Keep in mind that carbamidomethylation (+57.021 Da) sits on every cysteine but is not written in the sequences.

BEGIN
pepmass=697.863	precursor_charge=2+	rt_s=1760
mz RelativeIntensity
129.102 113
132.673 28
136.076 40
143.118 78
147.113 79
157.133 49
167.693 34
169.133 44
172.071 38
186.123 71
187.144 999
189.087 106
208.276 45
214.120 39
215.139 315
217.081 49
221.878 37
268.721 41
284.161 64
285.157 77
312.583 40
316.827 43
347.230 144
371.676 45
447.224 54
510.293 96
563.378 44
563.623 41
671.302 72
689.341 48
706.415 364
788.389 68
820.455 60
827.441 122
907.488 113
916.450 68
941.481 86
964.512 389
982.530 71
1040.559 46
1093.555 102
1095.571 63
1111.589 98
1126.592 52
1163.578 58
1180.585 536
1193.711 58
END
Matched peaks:
129.102 → y1-H2O
136.076 → imm Y
147.113 → y1
187.144 → a2
189.087 → SE-CO internal
215.139 → b2
217.081 → SE internal
284.161 → b3-H2O
347.230 → y3
447.224 → PVYS internal
510.293 → y4
671.302 → b7-H2O
706.415 → y6
820.455 → y7
907.488 → y8
964.512 → y9
1093.555 → y10
1180.585 → y11
Best hit: TLSEGSNPVYSIK, 0.99
Modified residues: none
Elemental formula: C61H99N15O22
Explained intensity: 69%
Backbone bonds with an ion: 9 of 12
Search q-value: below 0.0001
Residues the ladder does not order: T1-L2, P8-V9, S11-I12

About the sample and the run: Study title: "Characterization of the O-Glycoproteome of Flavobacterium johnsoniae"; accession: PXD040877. The analysed material came from Flavobacterium johnsoniae UW101. Conditions of this sample: strain: UW101; extract: SDS-PAGE gel bands, trypsin digest. Peptides were produced with trypsin as the protease. The instrument was Orbitrap Fusion Lumos.